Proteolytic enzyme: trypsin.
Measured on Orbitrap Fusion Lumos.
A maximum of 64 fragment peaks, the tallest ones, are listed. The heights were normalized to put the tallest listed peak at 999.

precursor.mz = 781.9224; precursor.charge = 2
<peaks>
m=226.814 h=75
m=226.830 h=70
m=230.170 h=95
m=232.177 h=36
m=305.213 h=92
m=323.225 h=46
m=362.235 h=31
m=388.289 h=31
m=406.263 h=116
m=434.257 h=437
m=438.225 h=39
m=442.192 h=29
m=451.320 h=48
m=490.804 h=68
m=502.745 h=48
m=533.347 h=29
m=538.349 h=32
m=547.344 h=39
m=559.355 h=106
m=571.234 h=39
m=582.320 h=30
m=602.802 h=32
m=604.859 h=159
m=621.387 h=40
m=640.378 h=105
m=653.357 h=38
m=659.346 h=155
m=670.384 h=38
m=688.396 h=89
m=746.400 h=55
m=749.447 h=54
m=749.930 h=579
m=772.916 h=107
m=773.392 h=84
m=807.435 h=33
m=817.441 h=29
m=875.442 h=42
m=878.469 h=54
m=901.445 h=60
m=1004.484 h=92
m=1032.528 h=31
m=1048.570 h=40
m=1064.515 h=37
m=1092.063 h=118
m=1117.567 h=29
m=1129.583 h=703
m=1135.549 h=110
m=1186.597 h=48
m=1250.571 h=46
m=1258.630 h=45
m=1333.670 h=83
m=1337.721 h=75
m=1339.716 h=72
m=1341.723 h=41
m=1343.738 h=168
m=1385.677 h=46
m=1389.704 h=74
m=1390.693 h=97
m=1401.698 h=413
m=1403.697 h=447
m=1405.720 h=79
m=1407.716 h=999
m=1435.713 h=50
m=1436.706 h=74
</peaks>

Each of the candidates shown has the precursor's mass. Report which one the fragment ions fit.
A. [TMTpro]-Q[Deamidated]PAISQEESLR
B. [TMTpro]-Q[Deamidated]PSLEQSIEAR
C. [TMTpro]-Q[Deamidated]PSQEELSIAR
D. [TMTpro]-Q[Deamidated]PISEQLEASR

Result: C, [TMTpro]-Q[Deamidated]PSQEELSIAR. b and y ion matches: 3 for A, 3 for B, 10 for C and 3 for D.

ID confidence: 99%
Annotation: intact tag = 305.213 | a1 = 406.263 | b1 = 434.257 | PSQE internal = 442.192 | y5 = 559.355 | PSQEE internal = 571.234 | y6-18 = 670.384 | y6 = 688.396 | b4 = 746.400 | prec-18^2 = 772.916 | y7 = 817.441 | b5 = 875.442 | b6 = 1004.484 | y9 = 1032.528 | b7 = 1117.567 | y10 = 1129.583 | b8-18 = 1186.597